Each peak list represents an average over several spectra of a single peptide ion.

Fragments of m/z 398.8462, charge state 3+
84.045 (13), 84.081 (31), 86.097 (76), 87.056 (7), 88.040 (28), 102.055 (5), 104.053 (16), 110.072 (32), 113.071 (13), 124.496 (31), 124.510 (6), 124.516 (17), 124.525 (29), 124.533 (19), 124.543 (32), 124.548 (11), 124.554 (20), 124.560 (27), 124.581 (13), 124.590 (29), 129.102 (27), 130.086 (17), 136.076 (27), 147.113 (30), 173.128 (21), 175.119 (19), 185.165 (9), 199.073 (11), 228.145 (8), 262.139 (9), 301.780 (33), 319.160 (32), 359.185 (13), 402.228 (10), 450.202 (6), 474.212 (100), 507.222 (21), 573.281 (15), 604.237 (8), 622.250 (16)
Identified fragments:
- 147.113: y1
- 262.139: y2
- 319.160: y3
- 450.202: y4
- 507.222: y5
- 622.250: y6
- 228.145: b2
- 359.185: b3
- 474.212: b4
- 573.281: b5
- 129.102: y1-18
- 130.086: y1-17
- 604.237: y6-18
- 84.081: Imm-K-17
- 88.040: Imm-D
- 104.053: Imm-M
Sequences that fit:
1. RAMDVDGMGDK: 0.99
Modifications: none
Molecular formula: C46H79N15O18S2
Matched intensity: 43%
Order not fixed by the main ion series: R1-A2

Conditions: The biological source of the sample is Escherichia coli. Fragmentation was done with HCD.